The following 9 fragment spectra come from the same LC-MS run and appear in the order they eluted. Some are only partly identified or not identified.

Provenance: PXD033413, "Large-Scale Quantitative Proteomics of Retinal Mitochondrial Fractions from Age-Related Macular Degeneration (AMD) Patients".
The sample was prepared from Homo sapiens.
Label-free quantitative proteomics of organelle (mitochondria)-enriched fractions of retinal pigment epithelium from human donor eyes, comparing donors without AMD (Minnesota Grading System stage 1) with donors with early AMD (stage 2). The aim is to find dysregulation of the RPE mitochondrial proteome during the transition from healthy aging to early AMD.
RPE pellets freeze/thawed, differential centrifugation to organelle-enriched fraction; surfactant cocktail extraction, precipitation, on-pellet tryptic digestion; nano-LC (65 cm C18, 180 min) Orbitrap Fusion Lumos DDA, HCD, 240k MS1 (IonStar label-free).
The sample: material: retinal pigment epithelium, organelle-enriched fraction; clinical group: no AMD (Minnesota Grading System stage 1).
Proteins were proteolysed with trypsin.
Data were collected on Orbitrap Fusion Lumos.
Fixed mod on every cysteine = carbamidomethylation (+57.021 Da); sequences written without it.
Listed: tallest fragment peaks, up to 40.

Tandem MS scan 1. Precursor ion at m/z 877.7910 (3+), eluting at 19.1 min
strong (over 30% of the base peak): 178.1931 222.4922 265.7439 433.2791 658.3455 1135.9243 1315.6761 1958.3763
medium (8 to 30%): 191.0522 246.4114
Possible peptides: no confident match
Observed mass: 2630.351 Da

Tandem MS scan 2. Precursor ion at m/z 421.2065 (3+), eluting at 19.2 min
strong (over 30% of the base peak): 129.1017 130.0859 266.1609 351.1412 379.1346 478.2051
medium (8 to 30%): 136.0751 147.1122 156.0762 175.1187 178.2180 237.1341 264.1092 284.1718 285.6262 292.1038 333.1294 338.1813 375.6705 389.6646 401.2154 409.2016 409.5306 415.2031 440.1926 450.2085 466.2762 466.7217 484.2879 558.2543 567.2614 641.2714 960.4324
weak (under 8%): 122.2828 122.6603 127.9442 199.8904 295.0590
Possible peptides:
#1 SD(-h2o)GHVYHTVHK: likely, 65%
#2 S(-h2o)DGHVYHTVHK: long shot, 25%
Same sequence; the site is what is uncertain.
Observed mass: 1260.598 Da
Labelled peaks under the best match: y1 (147.1122), y2 (284.1718), y4 (484.2879), b4 (379.1346), b5 (478.2051), b6 (641.2714), b7^2 (389.6646), b8^2 (440.1926), b10^2 (558.2543), y1-H2O (129.1017), y1-NH3 (130.0859), y2-H2O (266.1609), y4-H2O (466.2762), b9-H2O (960.4324), a4 (351.1412), a5 (450.2085), p-H2O^3 (415.2031), internal HV (237.1341), internal D(-h2o)GH (292.1038), internal HTV (338.1813), immonium Y (136.0751)

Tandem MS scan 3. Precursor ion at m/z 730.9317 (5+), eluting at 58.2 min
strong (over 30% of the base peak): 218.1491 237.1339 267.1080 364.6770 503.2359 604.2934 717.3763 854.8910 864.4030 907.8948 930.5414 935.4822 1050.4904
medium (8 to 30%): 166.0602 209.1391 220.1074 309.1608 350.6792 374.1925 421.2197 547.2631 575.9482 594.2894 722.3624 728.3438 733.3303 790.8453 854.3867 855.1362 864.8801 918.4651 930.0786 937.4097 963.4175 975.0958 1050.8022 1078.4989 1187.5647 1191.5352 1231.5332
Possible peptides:
#1 VHHEPQLSDKVHN(deam)DAQSFDYDHDAFLGAEEAK: likely, 80%
#2 VHHEPQLSDKVHNDAQ(deam)SFDYDHDAFLGAEEAK: long shot, 10%
Same sequence; the site is what is uncertain.
Observed mass: 3649.622 Da
Labelled peaks under the best match: y2 (218.1491), y6 (604.2934), y7 (717.3763), y9 (935.4822), y11 (1187.5647), y11^2 (594.2894), y13^2 (733.3303), y14^2 (790.8453), y16^2 (907.8948), y25^3 (937.4097), y26^3 (975.0958), b2 (237.1339), b3 (374.1925), b4 (503.2359), b6 (728.3438), b6^2 (364.6770), b7^2 (421.2197), y7-NH3^2 (350.6792), y17-NH3^2 (963.4175), y22-H2O^2 (1231.5332), a2 (209.1391), internal HE (267.1080)

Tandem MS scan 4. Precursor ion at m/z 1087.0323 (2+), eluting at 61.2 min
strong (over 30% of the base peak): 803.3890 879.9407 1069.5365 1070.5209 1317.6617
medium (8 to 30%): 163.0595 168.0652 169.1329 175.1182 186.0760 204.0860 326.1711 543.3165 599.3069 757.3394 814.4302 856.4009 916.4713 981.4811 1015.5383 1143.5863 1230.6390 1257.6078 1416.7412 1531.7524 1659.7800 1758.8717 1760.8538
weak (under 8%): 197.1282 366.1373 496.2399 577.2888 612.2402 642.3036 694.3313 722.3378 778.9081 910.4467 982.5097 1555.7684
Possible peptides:
#1 PVESTQDVSSQVIPESSEVR: near certain, 99%
Elemental formula: C90H149N25O37
Calculated mass: 2172.0546 Da
Observed mass: 2172.050 Da
Specificity: one end was not made by the enzyme
Labelled peaks: y1 (175.1182), y5 (577.2888), y7 (803.3890), y8 (916.4713), y9 (1015.5383), y10 (1143.5863), y11 (1230.6390), y12 (1317.6617), y13 (1416.7412), y14 (1531.7524), y16 (1760.8538), b2 (197.1282), b3 (326.1711), b6 (642.3036), b7 (757.3394), b8 (856.4009), b12 (1257.6078), b5-H2O (496.2399), a2 (169.1329)

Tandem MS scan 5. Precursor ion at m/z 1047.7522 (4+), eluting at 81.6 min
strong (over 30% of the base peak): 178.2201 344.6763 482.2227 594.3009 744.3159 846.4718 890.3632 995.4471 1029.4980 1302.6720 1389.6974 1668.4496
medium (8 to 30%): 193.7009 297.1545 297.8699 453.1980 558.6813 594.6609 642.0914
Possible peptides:
#1 NTVHDQEHIM(ox)EHLEGVINKPEAEMSPQELQLHYFK isolated at M+1: toss-up, 50%
Observed mass: 4186.980 Da (M+1 peak)
Labelled peaks: y4 (594.3009), y10 (1302.6720), y11 (1389.6974), b12^2 (744.3159), y17-NH3^2 (1029.4980), b3-H2O (297.1545)

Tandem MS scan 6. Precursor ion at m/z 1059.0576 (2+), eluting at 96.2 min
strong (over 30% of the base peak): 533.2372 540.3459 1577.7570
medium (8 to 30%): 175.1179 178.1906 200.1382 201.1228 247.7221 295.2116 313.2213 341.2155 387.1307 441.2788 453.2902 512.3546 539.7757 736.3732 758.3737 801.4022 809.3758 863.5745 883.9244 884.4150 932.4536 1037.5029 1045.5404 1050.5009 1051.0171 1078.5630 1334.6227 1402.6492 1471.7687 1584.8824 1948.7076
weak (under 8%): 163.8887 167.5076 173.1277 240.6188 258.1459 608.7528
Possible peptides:
#1 KAIGAVPLIQGEYMIPCEK: very likely, 90%
Elemental formula: C95H157N23O27S2
Calculated mass: 2116.1061 Da
Observed mass: 2116.101 Da
Specificity: one end was not made by the enzyme
Labelled peaks: y4 (533.2372), y13 (1577.7570), b2 (200.1382), b3 (313.2213), b5 (441.2788), b6 (540.3459), b9 (863.5745), b15 (1584.8824), y2-H2O (258.1459), b3-H2O (295.2116), a6 (512.3546), internal IGAV (341.2155), internal PCE (387.1307)

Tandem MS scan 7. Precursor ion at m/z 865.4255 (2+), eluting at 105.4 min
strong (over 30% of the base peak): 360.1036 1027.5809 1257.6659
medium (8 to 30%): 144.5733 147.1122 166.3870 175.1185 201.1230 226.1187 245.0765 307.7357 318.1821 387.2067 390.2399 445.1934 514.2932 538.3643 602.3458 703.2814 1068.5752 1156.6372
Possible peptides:
#1 N(deam)EDITEPQSILAAAEK: very likely, 90%
Elemental formula: C73H120N18O30
Calculated mass: 1728.8418 Da
Observed mass: 1728.836 Da
Labelled peaks: y1 (147.1122), y6 (602.3458), y10 (1027.5809), y10^2 (514.2932), y11 (1156.6372), y12 (1257.6659), b2 (245.0765), b3 (360.1036), b6 (703.2814), internal SI (201.1230), internal PQ (226.1187)

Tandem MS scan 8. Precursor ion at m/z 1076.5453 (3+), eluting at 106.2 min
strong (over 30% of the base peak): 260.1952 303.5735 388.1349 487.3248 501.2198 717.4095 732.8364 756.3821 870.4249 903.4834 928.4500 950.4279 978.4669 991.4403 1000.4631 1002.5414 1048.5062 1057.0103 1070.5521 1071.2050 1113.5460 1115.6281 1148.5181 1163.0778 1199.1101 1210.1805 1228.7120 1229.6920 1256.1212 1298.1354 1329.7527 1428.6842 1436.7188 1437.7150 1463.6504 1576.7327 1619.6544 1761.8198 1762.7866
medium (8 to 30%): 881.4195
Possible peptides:
#1 TAVID(-h2o)HHNYDISDLGQHTLIVADTENLLK: toss-up, 55%
#2 T(-h2o)AVIDHHNYDISDLGQHTLIVADTENLLK: long shot, 25%
#3 TAVIDHHNYD(-h2o)ISDLGQHTLIVADTENLLK: long shot, 5%
Same sequence; the site is what is uncertain.
Observed mass: 3226.614 Da
Labelled peaks under the best match: y2 (260.1952), y4 (487.3248), y6 (717.4095), y8 (903.4834), y9 (1002.5414), y10 (1115.6281), y11 (1228.7120), y12 (1329.7527), b7 (756.3821), b8 (870.4249), b10 (1148.5181), b13 (1463.6504), b14 (1576.7327), b16 (1761.8198), b16^2 (881.4195), b18^2 (1000.4631), b19^2 (1057.0103), b20^2 (1113.5460), b21^2 (1163.0778), b23^2 (1256.1212), b19-NH3^2 (1048.5062), b24-NH3^2 (1298.1354), p-H2O^3 (1070.5521)

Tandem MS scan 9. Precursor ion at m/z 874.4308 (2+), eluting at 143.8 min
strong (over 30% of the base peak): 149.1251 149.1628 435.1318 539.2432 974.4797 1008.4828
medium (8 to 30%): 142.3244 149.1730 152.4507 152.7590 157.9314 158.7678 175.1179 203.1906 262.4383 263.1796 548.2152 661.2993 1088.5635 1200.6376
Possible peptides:
#1 CYQ(-nh3)LLLSVFQHSNR: toss-up, 40%
Observed mass: 1746.847 Da
Labelled peaks: y1 (175.1179), y8 (974.4797), y10 (1200.6376), b3 (435.1318), b4 (548.2152), b5 (661.2993)